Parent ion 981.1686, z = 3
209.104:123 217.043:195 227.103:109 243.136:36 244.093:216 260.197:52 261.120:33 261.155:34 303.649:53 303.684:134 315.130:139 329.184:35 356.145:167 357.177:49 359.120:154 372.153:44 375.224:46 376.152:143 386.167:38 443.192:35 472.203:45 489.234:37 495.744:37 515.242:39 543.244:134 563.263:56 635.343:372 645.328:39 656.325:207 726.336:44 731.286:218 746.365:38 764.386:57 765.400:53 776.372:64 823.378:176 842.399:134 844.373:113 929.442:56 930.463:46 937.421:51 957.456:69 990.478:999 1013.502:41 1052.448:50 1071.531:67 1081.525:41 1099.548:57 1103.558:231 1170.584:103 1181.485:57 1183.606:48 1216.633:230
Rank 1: N[+0.9840]AGDIALWSGIAAGADQIIIPEEPYDIK
Probability: 98%
Mods: deamidation on N1
Formula: C133H205N31O44
Theoretical neutral mass: 2940.4757 Da
Precursor mass error: +2.8 ppm
Share of listed intensity explained: 71%
Bond coverage: 16 of 27
Precursor neutral mass: 2940.484 Da
Residues the ladder does not order: N1-G3, G10-I11, A13-I18, P21-E22, P24-Y25, I27-K28
Peak labels: 227.103: int(PE); 244.093: b3; 260.197: y2; 315.130: int(ADQ); 329.184: int(SGIA); 356.145: int(PEE); 357.177: int(DQI); 359.120: b4; 372.153: int(GADQ); 375.224: y3; 376.152: int(PYD); 472.203: b5; 489.234: int(PYDI); 495.744: y8²⁺; 543.244: b6; 635.343: y5; 656.325: b7; 731.286: int(PEEPYD); 746.365: y6-H2O; 764.386: y6; 842.399: b8; 929.442: b9; 990.478: y8; 1081.525: b11-H2O; 1099.548: b11; 1103.558: y9; 1170.584: b12; 1216.633: y10

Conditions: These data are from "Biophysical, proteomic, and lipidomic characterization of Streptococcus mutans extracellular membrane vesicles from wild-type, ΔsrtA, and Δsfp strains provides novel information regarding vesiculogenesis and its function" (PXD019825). Derived from Streptococcus mutans serotype C. Experimental condition: material: cytoplasmic membrane; medium: Terleckyj defined medium; genotype: wild type. Digestion of the proteins employed trypsin. The data come from Q Exactive HF.